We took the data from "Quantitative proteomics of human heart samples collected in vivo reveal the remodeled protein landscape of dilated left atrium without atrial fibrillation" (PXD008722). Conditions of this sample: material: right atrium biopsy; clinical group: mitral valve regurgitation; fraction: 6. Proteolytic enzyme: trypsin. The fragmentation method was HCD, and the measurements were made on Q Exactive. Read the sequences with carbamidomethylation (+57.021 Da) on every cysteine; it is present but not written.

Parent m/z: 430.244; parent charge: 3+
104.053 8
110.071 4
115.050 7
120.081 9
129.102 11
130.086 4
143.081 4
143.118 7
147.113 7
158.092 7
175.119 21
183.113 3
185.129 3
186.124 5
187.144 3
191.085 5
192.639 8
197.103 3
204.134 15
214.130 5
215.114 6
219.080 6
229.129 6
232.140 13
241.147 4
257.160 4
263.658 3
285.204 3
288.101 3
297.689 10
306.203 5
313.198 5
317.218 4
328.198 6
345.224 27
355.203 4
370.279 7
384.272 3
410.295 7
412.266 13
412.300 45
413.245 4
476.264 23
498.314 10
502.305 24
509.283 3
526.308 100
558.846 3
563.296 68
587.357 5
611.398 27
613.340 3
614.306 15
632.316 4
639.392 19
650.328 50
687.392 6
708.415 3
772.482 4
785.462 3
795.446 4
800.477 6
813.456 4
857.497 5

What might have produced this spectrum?
GRVVNISSMLGR, 99%

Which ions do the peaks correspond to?
104.053 -> immonium M; 158.092 -> y1-NH3; 175.119 -> y1; 191.085 -> int SM-CO; 197.103 -> b2-NH3; 214.130 -> b2; 215.114 -> y2-NH3; 219.080 -> int SM; 232.140 -> y2; 263.658 -> b5²⁺; 285.204 -> a3; 313.198 -> b3; 328.198 -> y3-NH3; 345.224 -> y3; 355.203 -> b7-NH3²⁺; 384.272 -> a4; 412.266 -> b4; 476.264 -> y4; 498.314 -> a5; 509.283 -> b5-NH3; 526.308 -> b5; 563.296 -> y5; 611.398 -> a6; 632.316 -> y6-H2O; 639.392 -> b6; 650.328 -> y6; 708.415 -> b7-H2O; 785.462 -> a8; 795.446 -> b8-H2O; 813.456 -> b8

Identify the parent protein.
D-beta-hydroxybutyrate dehydrogenase, mitochondrial (BDH1, Q02338), residues 188 to 199.

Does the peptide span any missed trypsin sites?
Count: 1. Location: after R2.